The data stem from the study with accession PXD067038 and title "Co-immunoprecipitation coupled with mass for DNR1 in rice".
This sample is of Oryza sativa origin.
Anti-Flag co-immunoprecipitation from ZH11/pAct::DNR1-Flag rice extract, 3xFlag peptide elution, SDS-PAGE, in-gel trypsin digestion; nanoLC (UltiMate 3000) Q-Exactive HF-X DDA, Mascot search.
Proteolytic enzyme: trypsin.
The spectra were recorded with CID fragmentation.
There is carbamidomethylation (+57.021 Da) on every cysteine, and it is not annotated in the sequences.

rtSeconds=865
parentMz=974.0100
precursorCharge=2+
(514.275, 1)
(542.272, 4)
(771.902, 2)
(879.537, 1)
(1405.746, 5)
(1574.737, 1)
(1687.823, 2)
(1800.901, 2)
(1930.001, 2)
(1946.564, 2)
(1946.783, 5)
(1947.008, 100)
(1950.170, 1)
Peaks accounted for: y8 at 879.537; y13 at 1405.746; y14^2 +H at 771.902; b5 at 542.272; b15 at 1574.737; b16 +L at 1687.823; b17 +L at 1800.901; a5 at 514.275; p at 1947.008
Possible sequences:
1. GYIAHPNEADGLHAQLLK: strong, 90%
Mass error: +2.3 ppm; Intensity explained: 92%; Precursor neutral mass: 1946.005 Da; Specificity: one end was not made by the enzyme; Order taken from the database: G1-A4, P6-D10, G11-Q15